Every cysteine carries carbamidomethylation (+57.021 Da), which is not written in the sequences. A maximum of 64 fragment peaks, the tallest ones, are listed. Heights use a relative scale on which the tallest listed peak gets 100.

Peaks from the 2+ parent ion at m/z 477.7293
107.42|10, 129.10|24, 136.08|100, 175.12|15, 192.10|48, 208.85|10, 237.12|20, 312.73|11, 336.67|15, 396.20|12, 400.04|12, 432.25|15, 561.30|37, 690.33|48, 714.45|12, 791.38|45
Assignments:
  175.12 y1
  432.25 y3
  561.30 y4
  690.33 y5
  791.38 y6
  396.20 y6^2
  336.67 y5-H2O^2
  237.12 a2
  136.08 immonium Y
Rank 1: YTEEKER
Confidence: confident, 99%
Close rivals: none found
Elemental formula: C40H63N11O16
Explained intensity: 71%
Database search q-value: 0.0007
Source protein: Actin filament-associated protein 1-like 2 (AFAP1L2, Q8N4X5)
Position in protein: 668-674
Organism: Homo sapiens
Observed mass: 953.444 Da
Residues whose order the peaks leave open: K5-E6

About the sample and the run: Sample: Homo sapiens. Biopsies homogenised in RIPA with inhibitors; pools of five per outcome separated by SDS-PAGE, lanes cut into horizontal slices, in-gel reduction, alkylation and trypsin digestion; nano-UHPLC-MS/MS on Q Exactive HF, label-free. Sample details: run type: fraction series; material: kidney cortex biopsy, pooled; fraction: gel slice 07. enzyme=trypsin. What were the spectra measured on? Q Exactive HF.